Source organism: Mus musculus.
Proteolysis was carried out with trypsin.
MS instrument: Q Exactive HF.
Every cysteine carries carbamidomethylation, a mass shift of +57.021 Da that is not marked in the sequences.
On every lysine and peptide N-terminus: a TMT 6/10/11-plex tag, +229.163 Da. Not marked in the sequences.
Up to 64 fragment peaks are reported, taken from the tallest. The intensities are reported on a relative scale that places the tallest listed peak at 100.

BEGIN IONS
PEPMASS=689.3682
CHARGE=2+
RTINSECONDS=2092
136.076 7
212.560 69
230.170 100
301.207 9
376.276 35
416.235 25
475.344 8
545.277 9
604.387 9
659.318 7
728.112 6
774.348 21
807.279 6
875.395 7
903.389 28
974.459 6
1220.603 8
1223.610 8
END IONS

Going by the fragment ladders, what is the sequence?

The neutral mass is 1376.722 Da for the 2+ precursor at m/z 689.3682.

y series (read from the C-terminus; start 19.018, water plus a proton):
y1 376.276: +357.258 = K(+229.16)
y2 475.344: +99.068 = V
y3 604.387: +129.043 = E
From the last y ion to the intact peptide (MH+): 773.34 = a gap that this step does not resolve

b series read N-terminus first; origin at a proton (1.007):
b1 301.207: +300.200 = A with the terminal +229.16
b2 416.235: +115.028 = D
b3 545.277: +129.042 = E
b4 659.318: +114.041 = N
b5 774.348: +115.030 = D
b6 903.389: +129.041 = E
Delta mass, final b ion to full peptide (MH+ minus water): 456.33 = a gap (could be K(+229.16) + V, in either order)

The matched peptide reads ADENDEVK and has a calculated mass of 1376.719 Da.

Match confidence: 99%
Marked peaks:
230.170 tag ion
376.276 y1
903.389 b6
416.235 b2
774.348 b5
604.387 y3
545.277 b3
301.207 b1
475.344 y2
659.318 b4
875.395 a6